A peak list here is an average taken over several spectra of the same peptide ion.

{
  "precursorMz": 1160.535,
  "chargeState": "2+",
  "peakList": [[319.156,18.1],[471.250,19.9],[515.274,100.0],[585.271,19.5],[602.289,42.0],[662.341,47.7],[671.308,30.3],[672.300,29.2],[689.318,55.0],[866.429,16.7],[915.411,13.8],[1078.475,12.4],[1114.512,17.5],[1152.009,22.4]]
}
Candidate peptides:
  ATIANMSPEYGATM(ox)GFFPVDGK (prob. 90%)
Matched intensity: 89% | Backbone bonds with an ion: 10 of 21 | Residues whose order the peaks leave open: A1-N5, P8-E9, G11-A12, T13-M14, G15-F16, P18-V19, D20-K22
Explained peaks:
319.16	y3
471.25	b5
515.27	y5
602.29	b6
662.34	y6
671.31	b7-H2O
689.32	b7
866.43	y8
915.41	b9
1078.48	b10
1114.51	y10
1152.01	precursor-NH3²⁺

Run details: The sample comes from Zea mays. Fragmentation = CID.